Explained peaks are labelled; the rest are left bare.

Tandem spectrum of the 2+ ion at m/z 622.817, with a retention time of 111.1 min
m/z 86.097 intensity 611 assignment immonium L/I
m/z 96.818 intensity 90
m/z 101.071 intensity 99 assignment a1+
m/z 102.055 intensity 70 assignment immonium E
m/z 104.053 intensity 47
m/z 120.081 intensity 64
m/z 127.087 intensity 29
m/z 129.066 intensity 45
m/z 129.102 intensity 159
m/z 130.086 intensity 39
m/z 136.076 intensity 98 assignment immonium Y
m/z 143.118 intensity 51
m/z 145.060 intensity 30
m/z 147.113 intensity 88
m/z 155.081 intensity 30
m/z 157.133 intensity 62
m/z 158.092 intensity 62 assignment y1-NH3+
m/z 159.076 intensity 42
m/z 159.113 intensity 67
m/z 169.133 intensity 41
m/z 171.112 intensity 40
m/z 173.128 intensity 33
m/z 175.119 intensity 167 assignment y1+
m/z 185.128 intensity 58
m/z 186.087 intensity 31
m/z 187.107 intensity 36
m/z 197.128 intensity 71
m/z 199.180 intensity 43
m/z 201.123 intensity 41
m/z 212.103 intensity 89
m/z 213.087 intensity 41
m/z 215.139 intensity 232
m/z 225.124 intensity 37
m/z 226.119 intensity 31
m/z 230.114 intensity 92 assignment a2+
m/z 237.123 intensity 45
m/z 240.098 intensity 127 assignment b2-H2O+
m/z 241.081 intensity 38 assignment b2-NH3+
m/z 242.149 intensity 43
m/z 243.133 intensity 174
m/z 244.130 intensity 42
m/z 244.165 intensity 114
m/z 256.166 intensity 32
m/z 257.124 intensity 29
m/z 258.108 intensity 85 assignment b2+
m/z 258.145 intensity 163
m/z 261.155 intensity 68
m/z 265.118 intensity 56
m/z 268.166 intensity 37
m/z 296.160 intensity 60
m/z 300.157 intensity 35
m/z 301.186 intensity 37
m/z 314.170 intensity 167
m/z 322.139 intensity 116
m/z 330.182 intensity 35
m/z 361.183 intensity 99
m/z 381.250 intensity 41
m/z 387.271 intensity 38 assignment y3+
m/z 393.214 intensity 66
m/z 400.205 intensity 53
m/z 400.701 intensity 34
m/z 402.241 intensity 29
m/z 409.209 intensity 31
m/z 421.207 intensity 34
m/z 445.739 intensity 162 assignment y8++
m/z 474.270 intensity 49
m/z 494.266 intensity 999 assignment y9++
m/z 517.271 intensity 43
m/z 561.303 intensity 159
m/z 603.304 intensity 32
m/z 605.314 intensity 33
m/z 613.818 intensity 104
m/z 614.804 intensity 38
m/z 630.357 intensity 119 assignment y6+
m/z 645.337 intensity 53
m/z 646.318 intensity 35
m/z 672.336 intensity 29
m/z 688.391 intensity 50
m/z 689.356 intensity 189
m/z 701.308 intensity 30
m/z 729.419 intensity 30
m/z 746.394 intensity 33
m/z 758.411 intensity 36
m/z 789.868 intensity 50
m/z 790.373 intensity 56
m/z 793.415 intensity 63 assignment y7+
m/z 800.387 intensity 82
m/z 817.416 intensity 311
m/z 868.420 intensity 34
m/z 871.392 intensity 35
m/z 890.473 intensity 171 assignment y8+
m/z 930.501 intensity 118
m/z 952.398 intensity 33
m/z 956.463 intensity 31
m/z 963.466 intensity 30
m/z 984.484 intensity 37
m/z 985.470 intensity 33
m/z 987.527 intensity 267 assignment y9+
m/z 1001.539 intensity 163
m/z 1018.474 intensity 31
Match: QEPPYGADVLR
ID confidence: near certain
Modifications: none | Chemical formula: C55H85N15O18 | Monoisotopic mass: 1243.6197 Da | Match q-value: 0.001 | Precursor neutral mass: 1243.619 Da
Probably co-isolated: ELAIQQSIGER, charge 2, m/z 622.34; its peaks: 243.133 b2+, 314.170 b3+, 361.183 y3+, 474.270 y4+, 561.303 y5+, 689.356 y6+, 817.416 y7+, 930.501 y8+, 1001.539 y9+

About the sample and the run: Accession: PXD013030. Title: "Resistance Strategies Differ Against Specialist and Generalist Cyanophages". Recorded for this sample: organism: Synechococcus; treatment: uninfected. Proteolytic enzyme: trypsin. Which instrument and fragmentation? Q Exactive and HCD.